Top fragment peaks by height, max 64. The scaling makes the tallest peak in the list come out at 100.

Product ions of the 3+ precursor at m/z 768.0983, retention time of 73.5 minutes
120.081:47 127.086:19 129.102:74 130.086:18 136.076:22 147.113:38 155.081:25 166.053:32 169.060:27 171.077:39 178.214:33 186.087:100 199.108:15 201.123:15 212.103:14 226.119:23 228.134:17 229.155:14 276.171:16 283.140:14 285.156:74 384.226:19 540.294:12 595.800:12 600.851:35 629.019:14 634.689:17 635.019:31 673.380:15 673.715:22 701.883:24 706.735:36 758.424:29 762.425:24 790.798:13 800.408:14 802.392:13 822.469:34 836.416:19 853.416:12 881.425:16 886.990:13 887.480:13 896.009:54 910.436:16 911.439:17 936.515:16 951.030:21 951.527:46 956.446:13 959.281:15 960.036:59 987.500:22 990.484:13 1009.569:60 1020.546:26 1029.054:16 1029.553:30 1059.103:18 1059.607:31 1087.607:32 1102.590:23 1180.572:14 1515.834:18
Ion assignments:
120.081: imm(F)
129.102: y1-18
130.086: y1-17
147.113: y1
169.060: b2-17
186.087: b2
201.123: int LS
228.134: int QV
229.155: y2-17
276.171: int FK
285.156: b3
384.226: b4
600.851: y11^2
673.380: y18^3
673.715: y18^3+i
701.883: y13^2
758.424: y14^2
762.425: parent-17^3
822.469: y15^2
886.990: y16-18^2
896.009: y16^2
951.030: y17-18^2
951.527: y17-17^2
960.036: y17^2
1009.569: y18^2
1020.546: b19-17^2
1029.054: b19^2
1029.553: b19^2+i
1059.103: y19^2
1059.607: y19^2+i
1087.607: y10
1102.590: b10
1515.834: y14
Possible sequences:
  GQVVQFKLSDIGEGIREVTVK: 0.99
Mods: none; Calculated mass: 2301.2692 Da; Mass error: +1.7 ppm; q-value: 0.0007; From protein: Lipoamide acyltransferase component of branched-chain alpha-keto acid dehydrogenase complex, mitochondrial (DBT, P11182); Organism: Homo sapiens; Stretches of unproven order: G1-Q2, S9-D10, G12-T19

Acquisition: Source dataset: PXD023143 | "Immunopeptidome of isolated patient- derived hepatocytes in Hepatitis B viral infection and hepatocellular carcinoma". Species: Homo sapiens. HLA-I immunoprecipitation from isolated hepatocytes; peptides eluted with 0.15% TFA, 10 kDa filtered, C18/HLB desalted; nanoLC (50 cm C18, 2 h gradient) on Orbitrap Fusion Lumos, positive mode, DDA with HCD fragmentation. Sample conditions: extract: HLA-I bound peptides (immunoprecipitation). Protease digestion: not performed. Which instrument and fragmentation? Orbitrap Fusion Lumos and HCD.